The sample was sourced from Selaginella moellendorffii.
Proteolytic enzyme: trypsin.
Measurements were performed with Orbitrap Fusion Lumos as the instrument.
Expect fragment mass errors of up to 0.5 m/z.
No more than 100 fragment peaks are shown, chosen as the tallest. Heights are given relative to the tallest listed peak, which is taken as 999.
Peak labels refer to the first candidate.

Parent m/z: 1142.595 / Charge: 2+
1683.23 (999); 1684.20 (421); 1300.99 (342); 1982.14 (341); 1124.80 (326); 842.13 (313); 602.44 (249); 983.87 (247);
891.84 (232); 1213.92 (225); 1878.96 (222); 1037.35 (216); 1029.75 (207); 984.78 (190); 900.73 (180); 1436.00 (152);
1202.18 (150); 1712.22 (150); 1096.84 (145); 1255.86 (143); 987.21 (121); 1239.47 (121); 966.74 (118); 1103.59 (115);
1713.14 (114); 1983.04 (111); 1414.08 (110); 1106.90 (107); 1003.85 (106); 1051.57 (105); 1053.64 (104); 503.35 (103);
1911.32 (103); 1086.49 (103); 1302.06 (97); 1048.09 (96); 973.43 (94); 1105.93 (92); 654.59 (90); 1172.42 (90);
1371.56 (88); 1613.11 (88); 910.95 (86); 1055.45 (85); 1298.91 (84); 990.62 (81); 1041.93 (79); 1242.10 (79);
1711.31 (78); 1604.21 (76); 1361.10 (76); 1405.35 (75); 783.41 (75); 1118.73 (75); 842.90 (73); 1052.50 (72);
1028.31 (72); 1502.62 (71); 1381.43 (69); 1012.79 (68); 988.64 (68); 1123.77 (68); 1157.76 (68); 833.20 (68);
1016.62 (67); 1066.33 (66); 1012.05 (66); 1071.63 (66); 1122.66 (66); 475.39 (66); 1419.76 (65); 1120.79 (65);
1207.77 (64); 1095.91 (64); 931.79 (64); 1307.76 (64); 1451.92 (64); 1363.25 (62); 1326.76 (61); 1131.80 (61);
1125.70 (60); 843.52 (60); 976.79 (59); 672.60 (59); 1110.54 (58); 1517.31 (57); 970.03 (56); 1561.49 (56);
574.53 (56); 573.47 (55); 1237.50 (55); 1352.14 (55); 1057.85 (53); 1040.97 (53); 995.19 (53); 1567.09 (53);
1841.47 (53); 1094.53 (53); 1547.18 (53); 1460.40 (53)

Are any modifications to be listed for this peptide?
Affirmative: cyclisation to pyroglutamate on the N-terminus.

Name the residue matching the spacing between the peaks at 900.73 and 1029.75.
For a gap of 129.02, the match is glutamate (E), with residue mass 129.04.

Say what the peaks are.
* 573.47 = y6
* 672.60 = y7
* 900.73 = y9
* 1029.75 = y10
* 1213.92 = y12
* 1300.99 = y13
* 1414.08 = y14
* 1683.23 = y17
* 842.13 = y17++
* 891.84 = y18++
* 973.43 = y19++
* 503.35 = b4
* 602.44 = b5
* 1071.63 = b10
* 1255.86 = b12
* 1613.11 = b15
* 1712.22 = b16
* 1911.32 = b18
* 1982.14 = b19
* 654.59 = y7-H2O
* 1012.79 = y10-NH3
* 966.74 = b9-H2O
* 1053.64 = b10-H2O
* 1124.80 = b11-H2O
* 475.39 = a4
* 574.53 = a5
* 843.52 = a8
* 1302.06 = y13 M+1
* 1684.20 = y17 M+1
* 1713.14 = b16 M+1
* 1983.04 = b19 M+1

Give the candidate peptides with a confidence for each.
[Gln->pyro-Glu]-QLDYVPATISALEEVVQAAAGR (very strong, 99%)

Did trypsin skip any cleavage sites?
Count: 0.

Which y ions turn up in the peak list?
y6, y7, y9, y10, y12, y13, y14, y17, y18 and y19.

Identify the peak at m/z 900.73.
m/z 900.73 is y9: the last 9 residues (EVVQAAAGR), charge 1+.